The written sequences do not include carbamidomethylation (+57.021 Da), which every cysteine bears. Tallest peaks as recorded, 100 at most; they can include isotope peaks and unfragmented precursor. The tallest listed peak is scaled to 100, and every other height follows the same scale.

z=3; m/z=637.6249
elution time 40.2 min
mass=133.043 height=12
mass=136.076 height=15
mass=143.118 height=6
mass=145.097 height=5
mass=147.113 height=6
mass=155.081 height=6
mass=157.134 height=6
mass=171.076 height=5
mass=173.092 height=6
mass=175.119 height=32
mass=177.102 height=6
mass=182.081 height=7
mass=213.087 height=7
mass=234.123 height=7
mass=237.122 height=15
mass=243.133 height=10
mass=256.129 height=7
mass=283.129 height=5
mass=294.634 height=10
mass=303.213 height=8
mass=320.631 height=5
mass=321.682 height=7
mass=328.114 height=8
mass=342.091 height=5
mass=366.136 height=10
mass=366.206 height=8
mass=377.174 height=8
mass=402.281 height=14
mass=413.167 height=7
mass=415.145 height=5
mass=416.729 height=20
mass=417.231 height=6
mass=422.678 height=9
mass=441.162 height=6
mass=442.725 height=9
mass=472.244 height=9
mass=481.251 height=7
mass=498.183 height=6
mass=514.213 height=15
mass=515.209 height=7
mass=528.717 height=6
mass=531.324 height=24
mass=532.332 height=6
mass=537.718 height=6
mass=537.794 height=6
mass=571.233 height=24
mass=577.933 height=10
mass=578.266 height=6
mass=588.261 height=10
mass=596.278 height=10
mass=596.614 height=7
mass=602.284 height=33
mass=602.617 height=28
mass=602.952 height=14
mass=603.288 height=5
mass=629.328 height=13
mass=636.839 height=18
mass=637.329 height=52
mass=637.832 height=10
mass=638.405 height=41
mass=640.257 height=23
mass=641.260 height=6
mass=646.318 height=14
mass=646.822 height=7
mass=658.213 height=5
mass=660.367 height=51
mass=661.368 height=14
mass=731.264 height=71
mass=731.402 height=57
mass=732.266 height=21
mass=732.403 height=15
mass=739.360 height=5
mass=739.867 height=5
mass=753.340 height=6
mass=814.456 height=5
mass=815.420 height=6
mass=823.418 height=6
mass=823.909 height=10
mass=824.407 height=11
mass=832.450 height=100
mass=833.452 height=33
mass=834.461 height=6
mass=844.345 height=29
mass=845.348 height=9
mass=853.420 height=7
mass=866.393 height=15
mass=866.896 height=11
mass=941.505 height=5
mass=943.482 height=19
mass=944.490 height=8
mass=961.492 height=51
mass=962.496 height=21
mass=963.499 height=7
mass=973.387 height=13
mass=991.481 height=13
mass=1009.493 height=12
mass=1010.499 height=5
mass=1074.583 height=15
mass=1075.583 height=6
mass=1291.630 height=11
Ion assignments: immonium C(cam) (133.043) | internal-TA-CO (145.097) | internal-TA-H2O (155.081) | internal-TA (173.092) | y(1)+ (175.119) | internal-LE (243.133) | y(2)+ (303.213) | y(5)-H2O++ (321.682) | y(6)++ (366.206) | y(3)+ (402.281) | y(7)++ (416.729) | y(7)++ isotope (417.231) | y(8)-H2O++ (472.244) | y(8)++ (481.251) | y(4)+ (531.324) | y(4)+ isotope (532.332) | y(9)++ (537.794) | y(11)++ (646.318) | y(11)++ isotope (646.822) | y(5)+ (660.367) | y(5)+ isotope (661.368) | y(6)+ (731.402) | y(6)+ isotope (732.403) | y(7)-NH3+ (815.420) | y(7)+ (832.450) | y(7)+ isotope (833.452) | y(7)+ 2nd isotope (834.461) | y(8)-H2O+ (943.482) | y(8)-H2O+ isotope (944.490) | y(8)+ (961.492) | y(8)+ isotope (962.496) | y(8)+ 2nd isotope (963.499) | y(9)+ (1074.583) | y(9)+ isotope (1075.583) | y(11)+ (1291.630)
Hits:
1. [Acetyl]-M[Oxidation]EDSVGCLETAEEVKR (confidence 90%)
Mods: acetylation on the N-terminus and oxidation on M1 | Elemental formula: C76H127N21O32S2 | Mass error: +6.9 ppm | Matched intensity: 44% | Cleavages seen: 10 of 15 | Protein's organism: Homo sapiens | Measured neutral mass: 1909.853 Da

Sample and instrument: The sample analysed here came from Homo sapiens. Experimental condition: material: lung tissue; clinical group: lung adenocarcinoma tumor; method: nanoLC-MS/MS, Q Exactive Plus, data-dependent, label-free. The enzyme used for digestion was trypsin. Peptides were fragmented with HCD.